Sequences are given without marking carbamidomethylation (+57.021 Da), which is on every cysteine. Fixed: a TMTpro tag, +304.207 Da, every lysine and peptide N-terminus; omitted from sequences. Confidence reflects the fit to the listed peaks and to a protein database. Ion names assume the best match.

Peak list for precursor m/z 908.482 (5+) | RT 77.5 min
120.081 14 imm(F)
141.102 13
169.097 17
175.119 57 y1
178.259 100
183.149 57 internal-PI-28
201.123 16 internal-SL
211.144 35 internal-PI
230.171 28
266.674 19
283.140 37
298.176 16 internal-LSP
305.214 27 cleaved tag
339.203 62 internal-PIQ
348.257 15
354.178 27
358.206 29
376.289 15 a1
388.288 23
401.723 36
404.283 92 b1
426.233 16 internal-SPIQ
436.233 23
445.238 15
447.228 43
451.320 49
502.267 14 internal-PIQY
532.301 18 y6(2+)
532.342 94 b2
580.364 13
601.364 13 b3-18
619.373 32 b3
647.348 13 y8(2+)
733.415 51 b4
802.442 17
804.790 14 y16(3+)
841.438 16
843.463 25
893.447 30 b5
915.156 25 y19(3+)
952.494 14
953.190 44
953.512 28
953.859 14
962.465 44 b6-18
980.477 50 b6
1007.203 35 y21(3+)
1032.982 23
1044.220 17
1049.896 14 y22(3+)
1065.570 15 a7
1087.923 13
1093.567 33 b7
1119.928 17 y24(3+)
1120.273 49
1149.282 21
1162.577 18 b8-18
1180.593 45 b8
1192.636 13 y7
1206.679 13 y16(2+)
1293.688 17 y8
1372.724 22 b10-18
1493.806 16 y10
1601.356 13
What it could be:
  VQSNCSLSPIQYLTDDKTSAQVSLTEGHKFDR with an M+1 precursor [fair]
  VQSNCSLSPIQYLTDDKTSAQ[Deamidated]VSLTEGHKFDR [speculative]
  VQSNCSLSPIQ[Deamidated]YLTDDKTSAQVSLTEGHKFDR [speculative]
Measured neutral mass: 4537.374 Da (M+1 peak)

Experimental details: Species of origin: Mus musculus. The sample: material: heart. The digestion used trypsin. Instrument and fragmentation method: Orbitrap Fusion Lumos, HCD.